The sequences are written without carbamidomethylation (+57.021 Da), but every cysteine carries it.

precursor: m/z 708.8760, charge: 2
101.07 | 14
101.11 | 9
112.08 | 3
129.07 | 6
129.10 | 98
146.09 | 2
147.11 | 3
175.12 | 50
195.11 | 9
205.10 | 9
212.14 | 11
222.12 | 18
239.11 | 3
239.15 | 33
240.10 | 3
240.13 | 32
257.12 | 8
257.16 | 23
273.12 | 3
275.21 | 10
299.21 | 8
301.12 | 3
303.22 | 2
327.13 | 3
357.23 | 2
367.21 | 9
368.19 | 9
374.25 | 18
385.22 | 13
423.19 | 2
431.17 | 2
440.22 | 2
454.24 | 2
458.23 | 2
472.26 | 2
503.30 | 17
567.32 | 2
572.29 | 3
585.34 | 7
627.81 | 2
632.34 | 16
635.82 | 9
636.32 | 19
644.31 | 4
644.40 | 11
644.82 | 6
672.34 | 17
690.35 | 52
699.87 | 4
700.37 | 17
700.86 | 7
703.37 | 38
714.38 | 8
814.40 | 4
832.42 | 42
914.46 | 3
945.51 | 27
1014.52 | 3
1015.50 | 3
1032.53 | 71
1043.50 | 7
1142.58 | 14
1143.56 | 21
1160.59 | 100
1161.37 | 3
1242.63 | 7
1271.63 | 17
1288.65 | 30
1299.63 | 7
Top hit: KQQSLEAEEAKR
Probability correct: 0.99
Modifications: none
Formula: C58H101N19O22
Bonds covered: 11 of 11
Protein: Drebrin (Dbn1, Q9QXS6)
Residues: 238-249
Taxon: Mus musculus
Observed mass: 1415.737 Da
What each peak is: y10 1160.59, y9 1032.53, y1 175.12, y7 832.42, y6 703.37, b2-H2O 239.15, b2-NH3 240.13, y11 1288.65, y8 945.51, b2 257.16, y10-NH3 1143.56, y11-NH3++ 636.32, y3 374.25, y11-NH3 1271.63, y4 503.30, y5 632.34, y10-H2O 1142.58, Q immonium 101.07, b3 385.22, b3-H2O 367.21, a1 101.11, y11-H2O++ 635.82, b3-NH3 368.19, internal-QQ 257.12, b6 714.38, b9 1043.50, b11 1242.63, b5 585.34, y11++ 644.82, prec-H2O++ 699.87, y7-H2O 814.40, y9-H2O 1014.52, y10-NH3++ 572.29, y9-NH3 1015.50, b8 914.46, b4 472.26, b5-H2O 567.32, y2 303.22, internal-QSLE 458.23, b4-H2O 454.24

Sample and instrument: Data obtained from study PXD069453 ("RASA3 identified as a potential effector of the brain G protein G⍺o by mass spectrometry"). Species of origin: Mus musculus. Recorded for this sample: material: whole brain lysate immunoprecipitate; treatment: anti-Gαo IP, GDP; dose: 100 µM nucleotide; extract: gel plug in-gel tryptic digest. Protein digestion was performed with trypsin. The instrument used was Q Exactive Plus.